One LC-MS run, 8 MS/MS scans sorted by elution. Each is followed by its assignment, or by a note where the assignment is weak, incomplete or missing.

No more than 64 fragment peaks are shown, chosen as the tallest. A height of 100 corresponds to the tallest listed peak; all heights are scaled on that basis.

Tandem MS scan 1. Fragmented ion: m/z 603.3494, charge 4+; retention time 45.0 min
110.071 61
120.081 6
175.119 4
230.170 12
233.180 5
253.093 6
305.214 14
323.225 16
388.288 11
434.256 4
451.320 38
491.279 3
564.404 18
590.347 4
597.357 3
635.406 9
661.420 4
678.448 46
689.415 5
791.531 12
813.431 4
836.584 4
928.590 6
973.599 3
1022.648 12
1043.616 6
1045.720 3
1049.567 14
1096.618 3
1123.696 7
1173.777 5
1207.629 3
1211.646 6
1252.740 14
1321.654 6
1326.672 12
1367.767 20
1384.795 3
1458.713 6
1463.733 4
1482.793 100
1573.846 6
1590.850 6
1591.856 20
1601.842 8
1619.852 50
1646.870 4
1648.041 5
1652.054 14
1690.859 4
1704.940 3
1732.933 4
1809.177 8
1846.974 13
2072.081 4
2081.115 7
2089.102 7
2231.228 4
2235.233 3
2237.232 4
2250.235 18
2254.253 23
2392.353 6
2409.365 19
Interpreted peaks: 110.071 (imm. H), 253.093 (internal DH), 305.214 (whole tag), 434.256 (b1), 451.320 (y1), 491.279 (b2), 564.404 (y2), 590.347 (b3), 661.420 (y3-NH3), 678.448 (y3), 791.531 (y4), 928.590 (y5), 1022.648 (b4), 1043.616 (y6), 1123.696 (b5), 1252.740 (b6), 1367.767 (b7), 1482.793 (b8), 1591.856 (a9), 1601.842 (b9-H2O), 1619.852 (b9), 1704.940 (a10), 1732.933 (b10), 1846.974 (b11)
First choice: [TMTpro]-EGVK[TMTpro]TEN[Deamidated]DHINLK[TMTpro]
Conf.: firm
Monoisotopic mass: 2409.3685 Da; Bonds covered: 12 of 12; Precursor neutral mass: 2409.368 Da; Residues the ladder does not order: none

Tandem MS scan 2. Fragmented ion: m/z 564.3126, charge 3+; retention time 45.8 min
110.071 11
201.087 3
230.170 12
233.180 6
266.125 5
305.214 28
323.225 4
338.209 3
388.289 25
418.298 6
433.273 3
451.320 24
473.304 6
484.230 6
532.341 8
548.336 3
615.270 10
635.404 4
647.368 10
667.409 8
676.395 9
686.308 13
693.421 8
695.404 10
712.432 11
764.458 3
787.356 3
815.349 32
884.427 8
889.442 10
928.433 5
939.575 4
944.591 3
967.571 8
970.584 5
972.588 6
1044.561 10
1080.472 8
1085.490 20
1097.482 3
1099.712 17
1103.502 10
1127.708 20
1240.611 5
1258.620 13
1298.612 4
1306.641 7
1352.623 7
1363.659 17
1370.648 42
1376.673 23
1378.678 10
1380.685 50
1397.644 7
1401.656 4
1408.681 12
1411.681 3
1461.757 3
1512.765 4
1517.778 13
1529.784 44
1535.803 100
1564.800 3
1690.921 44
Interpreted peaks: no assignments
First choice: none found
Precursor neutral mass: 1689.916 Da

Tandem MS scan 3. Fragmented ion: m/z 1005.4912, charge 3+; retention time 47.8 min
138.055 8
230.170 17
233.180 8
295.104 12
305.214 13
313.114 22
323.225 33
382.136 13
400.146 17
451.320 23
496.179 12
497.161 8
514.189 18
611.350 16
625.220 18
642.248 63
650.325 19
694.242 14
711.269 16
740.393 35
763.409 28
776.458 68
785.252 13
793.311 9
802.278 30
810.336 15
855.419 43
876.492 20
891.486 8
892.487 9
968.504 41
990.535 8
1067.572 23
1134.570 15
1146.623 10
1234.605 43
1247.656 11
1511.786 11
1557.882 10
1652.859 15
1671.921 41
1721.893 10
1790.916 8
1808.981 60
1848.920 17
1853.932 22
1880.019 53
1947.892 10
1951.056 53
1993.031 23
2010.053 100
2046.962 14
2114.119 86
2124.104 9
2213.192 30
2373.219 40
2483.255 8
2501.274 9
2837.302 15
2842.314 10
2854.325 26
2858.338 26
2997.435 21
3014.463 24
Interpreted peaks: 305.214 (whole tag), 451.320 (y1), 611.350 (y2), 740.393 (y3), 855.419 (y4), 968.504 (y5), 1067.572 (y6), 1947.892 (b15), 2046.962 (b16), 3014.463 (p)
First choice: [TMTpro]-ES[Dehydrated]NSNQC[Carbamidomethyl]VYAAHNSVVIDEC[Carbamidomethyl]K[TMTpro]
Conf.: speculative
Alternatives: [TMTpro]-ESNS[Dehydrated]NQC[Carbamidomethyl]VYAAHNSVVIDEC[Carbamidomethyl]K[TMTpro] [speculative]; [TMTpro]-ESNSNQC[Carbamidomethyl]VYAAHNS[Dehydrated]VVIDEC[Carbamidomethyl]K[TMTpro] [speculative]
Precursor neutral mass: 3013.452 Da

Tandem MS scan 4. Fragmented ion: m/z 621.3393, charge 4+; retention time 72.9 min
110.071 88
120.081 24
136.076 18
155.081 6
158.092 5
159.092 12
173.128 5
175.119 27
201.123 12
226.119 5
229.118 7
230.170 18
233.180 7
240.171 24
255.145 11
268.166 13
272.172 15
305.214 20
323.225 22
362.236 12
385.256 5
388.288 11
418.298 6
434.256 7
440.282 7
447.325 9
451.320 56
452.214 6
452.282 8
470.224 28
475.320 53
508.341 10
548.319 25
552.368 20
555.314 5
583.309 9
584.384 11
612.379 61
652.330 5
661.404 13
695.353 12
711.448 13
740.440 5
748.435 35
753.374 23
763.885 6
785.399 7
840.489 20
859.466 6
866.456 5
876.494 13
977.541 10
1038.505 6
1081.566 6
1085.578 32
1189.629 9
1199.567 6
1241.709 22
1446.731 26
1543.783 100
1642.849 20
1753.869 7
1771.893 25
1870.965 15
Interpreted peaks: 110.071 (imm. H), 155.081 (internal PG), 158.092 (y1-NH3), 175.119 (y1), 201.123 (internal VE-CO), 226.119 (internal PGA), 229.118 (internal VE), 268.166 (internal LGP), 305.214 (whole tag), 362.236 (b1), 447.325 (a2), 475.320 (b2), 584.384 (a3), 612.379 (b3), 695.353 (y13^2), 711.448 (b4), 740.440 (y7), 763.885 (y15-NH3^2), 840.489 (b5), 1189.629 (y11), 1446.731 (y14), 1543.783 (y15), 1642.849 (y16), 1753.869 (y17-H2O), 1771.893 (y17), 1870.965 (y18)
First choice: [TMTpro]-GIHVEVPGAEAENLGPLQVAR, carrying a sodium ion in place of a proton (+21.982 Da) at an undetermined site
Conf.: good
Organism: Rattus norvegicus; Precursor neutral mass: 2481.328 Da

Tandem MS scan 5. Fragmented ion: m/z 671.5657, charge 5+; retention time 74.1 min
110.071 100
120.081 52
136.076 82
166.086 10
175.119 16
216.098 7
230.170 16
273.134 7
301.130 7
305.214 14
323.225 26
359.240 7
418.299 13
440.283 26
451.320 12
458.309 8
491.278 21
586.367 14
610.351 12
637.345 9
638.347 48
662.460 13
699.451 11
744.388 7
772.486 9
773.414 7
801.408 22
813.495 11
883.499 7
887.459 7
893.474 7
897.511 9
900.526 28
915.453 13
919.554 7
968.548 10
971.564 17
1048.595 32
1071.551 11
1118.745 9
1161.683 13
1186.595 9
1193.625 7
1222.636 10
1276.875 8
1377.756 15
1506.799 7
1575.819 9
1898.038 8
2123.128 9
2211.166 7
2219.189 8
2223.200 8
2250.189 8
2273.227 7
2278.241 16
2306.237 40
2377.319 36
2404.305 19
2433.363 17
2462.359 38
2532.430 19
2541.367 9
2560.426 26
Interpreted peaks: 120.081 (imm. F), 136.076 (imm. Y), 175.119 (y1), 305.214 (whole tag), 359.240 (y3), 458.309 (y4), 586.367 (y5), 699.451 (y6), 813.495 (y7), 883.499 (y8-NH3), 900.526 (y8), 971.564 (y9)
First choice: [TMTpro]-AMGARAAYIYIRGEFYNEASNLQVAIR selected as M+2
Conf.: good
Monoisotopic mass: 3350.7519 Da; Bonds covered: 8 of 26; Organism: Rattus norvegicus; Precursor neutral mass: 3352.792 Da (M+2 peak); Residues the ladder does not order: A1-E18, A25-I26

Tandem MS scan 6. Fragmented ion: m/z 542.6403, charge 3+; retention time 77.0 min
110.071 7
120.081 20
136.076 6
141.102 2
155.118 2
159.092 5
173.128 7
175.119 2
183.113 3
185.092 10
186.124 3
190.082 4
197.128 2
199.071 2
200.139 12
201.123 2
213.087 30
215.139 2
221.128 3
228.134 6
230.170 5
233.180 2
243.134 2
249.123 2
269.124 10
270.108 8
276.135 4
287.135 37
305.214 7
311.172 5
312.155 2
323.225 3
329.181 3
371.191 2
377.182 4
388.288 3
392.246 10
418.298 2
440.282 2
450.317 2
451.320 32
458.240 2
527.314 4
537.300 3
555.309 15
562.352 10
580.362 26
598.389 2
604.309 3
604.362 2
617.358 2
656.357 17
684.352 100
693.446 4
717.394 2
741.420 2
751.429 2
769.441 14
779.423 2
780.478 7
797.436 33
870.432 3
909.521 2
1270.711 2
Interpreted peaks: 120.081 (imm. F), 200.139 (a2), 228.134 (b2), 305.214 (whole tag), 311.172 (b3-H2O), 312.155 (b3-NH3), 329.181 (b3), 371.191 (internal QLE), 377.182 (internal TFQ), 451.320 (y1), 458.240 (b4-H2O), 562.352 (y2-H2O), 580.362 (y2), 604.309 (b5), 693.446 (y3), 717.394 (b6), 780.478 (y4), 909.521 (y5)
First choice: NLTFQLESLEK[TMTpro]
Conf.: firm
Monoisotopic mass: 1624.8997 Da; Bonds covered: 8 of 10; Organism: Rattus norvegicus; Precursor neutral mass: 1624.899 Da; Residues the ladder does not order: N1-L2, F4-Q5

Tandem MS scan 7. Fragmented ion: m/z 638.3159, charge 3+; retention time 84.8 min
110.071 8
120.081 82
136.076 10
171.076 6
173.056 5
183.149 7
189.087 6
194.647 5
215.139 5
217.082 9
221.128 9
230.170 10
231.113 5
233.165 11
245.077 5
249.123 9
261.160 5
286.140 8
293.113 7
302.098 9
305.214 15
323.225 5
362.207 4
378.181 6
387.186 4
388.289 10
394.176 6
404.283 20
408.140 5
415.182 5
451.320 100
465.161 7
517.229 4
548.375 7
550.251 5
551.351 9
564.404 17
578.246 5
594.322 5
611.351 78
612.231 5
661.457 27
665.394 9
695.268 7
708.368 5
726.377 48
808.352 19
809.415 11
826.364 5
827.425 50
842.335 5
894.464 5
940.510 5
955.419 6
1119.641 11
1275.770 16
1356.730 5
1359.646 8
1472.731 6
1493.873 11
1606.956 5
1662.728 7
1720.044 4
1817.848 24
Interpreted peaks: 120.081 (imm. F), 136.076 (imm. Y), 173.056 (internal GD), 189.087 (internal TD-CO), 215.139 (internal IT), 217.082 (internal TD), 221.128 (internal FT-CO), 231.113 (internal FT-H2O), 233.165 (internal FI-CO), 245.077 (internal DE), 249.123 (internal FT), 261.160 (internal FI), 286.140 (b3), 293.113 (internal EY), 302.098 (internal GDE), 305.214 (whole tag), 362.207 (internal TFI), 387.186 (a4), 408.140 (internal DEY), 415.182 (b4), 451.320 (y1), 465.161 (internal GDEY), 550.251 (a5), 578.246 (b5), 594.322 (y2-NH3), 611.351 (y2), 708.368 (y3-H2O), 726.377 (y3), 808.352 (b7-H2O), 809.415 (y4-H2O), 826.364 (b7), 827.425 (y4), 940.510 (y5), 955.419 (b8-H2O)
First choice: IGDEYFTFITDC[Carbamidomethyl]K[TMTpro]
Conf.: firm
Monoisotopic mass: 1911.9249 Da; Bonds covered: 9 of 12; Organism: Rattus norvegicus; Precursor neutral mass: 1911.926 Da; Residues the ladder does not order: I1-D3, F6-T7

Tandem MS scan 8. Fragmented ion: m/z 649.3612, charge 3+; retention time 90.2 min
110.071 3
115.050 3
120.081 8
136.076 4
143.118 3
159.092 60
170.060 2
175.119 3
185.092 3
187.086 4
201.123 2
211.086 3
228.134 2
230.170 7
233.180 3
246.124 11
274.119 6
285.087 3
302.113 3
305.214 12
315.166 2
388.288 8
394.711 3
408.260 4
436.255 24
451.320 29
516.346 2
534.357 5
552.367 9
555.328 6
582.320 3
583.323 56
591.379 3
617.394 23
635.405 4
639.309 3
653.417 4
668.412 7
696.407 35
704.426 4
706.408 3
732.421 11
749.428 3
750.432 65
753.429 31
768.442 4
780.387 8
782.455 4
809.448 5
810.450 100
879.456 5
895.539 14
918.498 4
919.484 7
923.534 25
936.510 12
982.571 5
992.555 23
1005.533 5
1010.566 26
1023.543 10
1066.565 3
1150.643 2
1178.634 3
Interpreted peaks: no assignments
First choice: unassigned
Precursor neutral mass: 1945.062 Da

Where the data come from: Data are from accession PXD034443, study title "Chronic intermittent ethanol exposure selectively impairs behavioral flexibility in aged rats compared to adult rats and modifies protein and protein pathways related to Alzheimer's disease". Origin (species): Rattus norvegicus. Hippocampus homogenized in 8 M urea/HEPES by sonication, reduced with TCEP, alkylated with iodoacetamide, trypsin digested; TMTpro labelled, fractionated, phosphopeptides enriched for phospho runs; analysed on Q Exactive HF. Experimental condition: material: hippocampus; time: young adult (8 weeks old at start); tmt mix: ethanol gavage and water gavage rats; fraction: 21. The digest was prepared with trypsin. The peptides were measured on Q Exactive HF.